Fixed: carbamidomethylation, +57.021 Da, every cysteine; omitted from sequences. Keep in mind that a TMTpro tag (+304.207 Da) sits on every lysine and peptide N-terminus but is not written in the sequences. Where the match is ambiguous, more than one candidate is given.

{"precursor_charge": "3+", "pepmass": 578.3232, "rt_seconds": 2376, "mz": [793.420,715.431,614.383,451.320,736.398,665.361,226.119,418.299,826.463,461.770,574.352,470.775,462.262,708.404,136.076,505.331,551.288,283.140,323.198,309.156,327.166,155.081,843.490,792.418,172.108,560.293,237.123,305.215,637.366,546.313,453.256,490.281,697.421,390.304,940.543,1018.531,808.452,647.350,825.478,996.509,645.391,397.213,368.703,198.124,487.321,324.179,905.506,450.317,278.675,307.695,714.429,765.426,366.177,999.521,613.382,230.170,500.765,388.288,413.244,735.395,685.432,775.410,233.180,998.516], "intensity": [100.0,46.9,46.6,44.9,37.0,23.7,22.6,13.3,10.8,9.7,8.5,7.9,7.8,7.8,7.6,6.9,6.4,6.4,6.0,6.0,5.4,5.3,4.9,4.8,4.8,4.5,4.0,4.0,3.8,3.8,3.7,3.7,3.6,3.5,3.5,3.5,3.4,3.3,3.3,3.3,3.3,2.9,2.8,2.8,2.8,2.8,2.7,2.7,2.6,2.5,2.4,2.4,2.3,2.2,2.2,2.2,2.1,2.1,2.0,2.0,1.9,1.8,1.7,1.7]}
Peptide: ISCAGPQTYK
Confidence in the match: 99%
Mass error: +0.2 ppm; Matched intensity: 83%; Backbone bonds with an ion: 9 of 9; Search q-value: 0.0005; Taxon: Mus musculus; Observed mass: 1731.948 Da
Peaks accounted for: 136.076 [Y immonium]; 155.081 [internal GP]; 198.124 [internal PQ-CO]; 226.119 [internal PQ]; 283.140 [internal GPQ]; 305.215 [cleaved tag]; 307.695 [y2++]; 309.156 [internal PQT-H2O]; 327.166 [internal PQT]; 390.304 [a1]; 413.244 [y4-H2O++]; 418.299 [b1]; 451.320 [y1]; 461.770 [y5-H2O++]; 462.262 [y5-NH3++]; 470.775 [y5++]; 487.321 [b2-H2O]; 490.281 [y6-H2O++]; 505.331 [b2]; 614.383 [y2]; 637.366 [a3]; 647.350 [b3-H2O]; 665.361 [b3]; 697.421 [y3-H2O]; 708.404 [a4]; 715.431 [y3]; 736.398 [b4]; 765.426 [a5]; 775.410 [b5-H2O]; 793.420 [b5]; 825.478 [y4-H2O]; 826.463 [y4-NH3]; 843.490 [y4]; 940.543 [y5]; 1018.531 [b7]

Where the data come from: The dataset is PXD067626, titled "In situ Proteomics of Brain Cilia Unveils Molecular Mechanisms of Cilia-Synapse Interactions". organism=Mus musculus. The proteins had been digested by trypsin. Fragmented using HCD.